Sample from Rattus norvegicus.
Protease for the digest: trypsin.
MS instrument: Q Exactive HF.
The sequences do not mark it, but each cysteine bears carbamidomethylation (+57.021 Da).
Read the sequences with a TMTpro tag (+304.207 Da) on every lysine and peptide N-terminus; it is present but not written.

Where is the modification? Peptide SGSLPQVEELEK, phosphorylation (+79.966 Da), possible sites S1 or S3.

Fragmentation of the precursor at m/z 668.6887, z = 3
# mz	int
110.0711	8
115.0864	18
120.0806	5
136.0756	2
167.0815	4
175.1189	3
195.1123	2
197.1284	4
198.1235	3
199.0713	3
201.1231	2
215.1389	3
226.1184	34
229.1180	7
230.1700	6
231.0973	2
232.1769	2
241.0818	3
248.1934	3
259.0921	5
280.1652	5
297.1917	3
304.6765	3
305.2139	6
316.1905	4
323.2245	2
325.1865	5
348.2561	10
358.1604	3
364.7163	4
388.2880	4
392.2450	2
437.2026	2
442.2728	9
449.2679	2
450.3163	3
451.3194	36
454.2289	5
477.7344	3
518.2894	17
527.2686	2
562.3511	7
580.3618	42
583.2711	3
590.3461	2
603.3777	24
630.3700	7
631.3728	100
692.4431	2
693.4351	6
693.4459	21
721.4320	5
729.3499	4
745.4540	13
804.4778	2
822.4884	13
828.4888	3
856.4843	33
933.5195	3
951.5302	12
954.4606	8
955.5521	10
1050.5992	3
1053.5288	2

Ion(s) b(1) at 392.2450 and b(2) at 449.2679: match for S3, no match for S1. The peptide is SGS[+79.9663]LPQVEELEK, with the modification on S3.

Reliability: 0.99
Ions assigned:
198.12 internal PQ-CO
201.12 internal VE-CO
226.12 internal PQ
229.12 internal VE
231.10 internal EE-CO
241.08 internal EE-H2O
259.09 internal EE
305.21 whole tag
325.19 internal PQV
358.16 internal VEE
392.25 b(1)
449.27 b(2)
451.32 y(1)
454.23 internal PQVE
518.29 b(3)-H3PO4
562.35 y(2)-H2O
580.36 y(2)
583.27 internal PQVEE
631.37 b(4)-H3PO4
693.45 y(3)
729.35 b(4)
804.48 y(4)-H2O
822.49 y(4)
856.48 b(6)-H3PO4
933.52 y(5)-H2O
951.53 y(5)
954.46 b(6)
955.55 b(7)-H3PO4
1050.60 y(6)
1053.53 b(7)